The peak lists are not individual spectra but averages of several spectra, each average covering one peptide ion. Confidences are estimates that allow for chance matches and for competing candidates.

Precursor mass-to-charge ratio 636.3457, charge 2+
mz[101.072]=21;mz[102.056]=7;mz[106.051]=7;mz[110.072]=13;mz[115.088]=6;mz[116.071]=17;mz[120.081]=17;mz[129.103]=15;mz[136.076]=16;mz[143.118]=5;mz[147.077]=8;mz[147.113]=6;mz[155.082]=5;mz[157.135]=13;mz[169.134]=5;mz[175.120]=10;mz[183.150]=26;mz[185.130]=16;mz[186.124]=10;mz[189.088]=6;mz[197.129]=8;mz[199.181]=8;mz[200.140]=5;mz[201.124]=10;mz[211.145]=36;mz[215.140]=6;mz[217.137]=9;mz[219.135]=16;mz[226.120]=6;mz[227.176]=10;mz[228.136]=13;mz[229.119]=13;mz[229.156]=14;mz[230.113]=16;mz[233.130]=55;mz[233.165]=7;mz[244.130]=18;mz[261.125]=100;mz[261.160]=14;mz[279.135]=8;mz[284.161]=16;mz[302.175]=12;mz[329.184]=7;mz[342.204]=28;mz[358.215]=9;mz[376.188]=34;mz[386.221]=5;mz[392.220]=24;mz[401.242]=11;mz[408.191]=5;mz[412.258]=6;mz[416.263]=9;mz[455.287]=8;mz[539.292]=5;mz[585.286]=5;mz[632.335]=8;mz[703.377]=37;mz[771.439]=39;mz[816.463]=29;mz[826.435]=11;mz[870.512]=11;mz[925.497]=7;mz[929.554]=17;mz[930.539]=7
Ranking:
1) AIVQLEDGVQIS | 90%
Mods: none; Formula: C55H94N14O20; Calculated mass: 1270.6769 Da; Intensity explained: 13%; Cleavages seen: 6 of 11; Order taken from the database: A1-I2, V3-Q4, L5-G8
Assigned peaks: 106.051 (y1), 219.135 (y2), 185.130 (b2), 412.258 (b4), 826.435 (b8), 925.497 (b9), 201.124 (y2-H2O), 329.184 (y3-H2O), 157.135 (a2), 101.072 (Imm-Q), 102.056 (Imm-E)

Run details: Taxonomy: Escherichia coli. Fragmentation = HCD.